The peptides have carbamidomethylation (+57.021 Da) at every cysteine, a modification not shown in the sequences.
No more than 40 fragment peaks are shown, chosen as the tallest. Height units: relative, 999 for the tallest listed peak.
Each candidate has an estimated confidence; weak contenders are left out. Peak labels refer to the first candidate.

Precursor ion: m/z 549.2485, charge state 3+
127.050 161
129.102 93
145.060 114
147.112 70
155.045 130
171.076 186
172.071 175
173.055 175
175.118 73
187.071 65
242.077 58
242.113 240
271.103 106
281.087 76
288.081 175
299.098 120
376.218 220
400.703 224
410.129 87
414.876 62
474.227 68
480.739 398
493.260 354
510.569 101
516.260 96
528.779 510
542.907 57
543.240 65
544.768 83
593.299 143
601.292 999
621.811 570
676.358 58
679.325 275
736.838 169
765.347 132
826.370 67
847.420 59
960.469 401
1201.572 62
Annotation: [(601.292, "y13^2"), (960.469, "y10"), (480.739, "y10^2"), (242.113, "int(P[Oxidation]GA)"), (376.218, "y4"), (171.076, "int(P[Oxidation]G)"), (172.071, "b2"), (173.055, "int(GD)"), (127.050, "int(SG-H2O)"), (155.045, "b2-NH3"), (299.098, "b4-NH3"), (145.060, "int(SG)"), (516.260, "y11^2"), (129.102, "y1-H2O"), (544.768, "y12^2"), (147.112, "y1"), (187.071, "int(GE)"), (1201.572, "y13"), (847.420, "y9"), (242.077, "b3-NH3"), (676.358, "y7")]
Proposed sequence: GNSGEP[Oxidation]GAP[Oxidation]GNKGDTGAK
Confidence: fairly confident, 90%
Mods: oxidation on P6 and oxidation on P9
Monoisotopic mass: 1644.7340 Da
Error: -6.2 ppm
Intensity explained: 54%
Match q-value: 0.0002

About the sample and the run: Proteolysis: trypsin. MS/MS acquired on LTQ Orbitrap Velos.